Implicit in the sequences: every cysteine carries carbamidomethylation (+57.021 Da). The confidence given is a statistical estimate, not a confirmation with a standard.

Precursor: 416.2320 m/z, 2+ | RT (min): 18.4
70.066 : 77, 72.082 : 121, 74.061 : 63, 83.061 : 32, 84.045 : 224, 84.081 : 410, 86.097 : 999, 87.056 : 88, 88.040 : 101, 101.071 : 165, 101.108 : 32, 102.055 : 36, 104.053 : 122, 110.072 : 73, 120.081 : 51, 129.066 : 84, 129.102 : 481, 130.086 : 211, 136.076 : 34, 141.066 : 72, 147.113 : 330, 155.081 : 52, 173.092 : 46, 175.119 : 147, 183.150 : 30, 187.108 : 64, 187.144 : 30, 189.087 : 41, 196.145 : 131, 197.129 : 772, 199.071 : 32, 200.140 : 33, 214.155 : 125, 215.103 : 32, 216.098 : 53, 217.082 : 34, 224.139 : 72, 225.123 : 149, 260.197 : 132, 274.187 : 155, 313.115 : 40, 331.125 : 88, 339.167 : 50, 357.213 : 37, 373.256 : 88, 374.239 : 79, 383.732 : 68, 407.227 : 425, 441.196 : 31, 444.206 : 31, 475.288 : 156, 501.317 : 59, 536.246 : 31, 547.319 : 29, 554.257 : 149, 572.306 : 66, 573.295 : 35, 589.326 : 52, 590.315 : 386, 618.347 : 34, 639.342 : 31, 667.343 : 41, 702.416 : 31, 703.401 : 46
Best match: QLDTNLK
Probability correct: 99%
Modifications: none | Calculated monoisotopic mass: 830.4498 Da | Mass error: -0.4 ppm | Share of listed intensity explained: 67% | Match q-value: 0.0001 | Protein match: 3-oxoacyl-[acyl-carrier-protein] reductase (fabG, Q1D341) | Protein's organism: Myxococcus xanthus | Neutral mass: 830.449 Da | Order taken from the database: none
Peaks accounted for:
74.061	T immonium
84.045	Q-NH3 immonium
84.081	K-NH3 immonium
86.097	L/I immonium
87.056	N immonium
88.040	D immonium
101.071	a1
101.108	K immonium
129.102	y1-H2O
130.086	y1-NH3
147.113	y1
189.087	int DT-CO
199.071	int DT-H2O
214.155	a2
216.098	int TN
217.082	int DT
224.139	b2-H2O
225.123	b2-NH3
260.197	y2
313.115	int DTN-H2O
331.125	int DTN
339.167	b3-H2O
357.213	y3-NH3
374.239	y3
407.227	precursor-H2O²⁺
441.196	b4-NH3
444.206	int LDTN
475.288	y4
554.257	b5-H2O
572.306	y5-H2O
590.315	y5
667.343	b6-H2O
703.401	y6

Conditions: The sample under study is from Myxococcus xanthus DK 1622. The study asks how PilY1 and four minor pilins contribute to type IVa pilus extension in Myxococcus xanthus. Label-free proteomics was used on whole-cell extracts of cells grown on CTT agar and on pull-downs of tagged PilY1.3 or PilW3 against tagged GFP controls, to find interaction partners within the pilus machine. Experimental condition: strain: DK1622 derivative. The protein sample was treated with trypsin for digestion. The mass spectrometer was Q Exactive.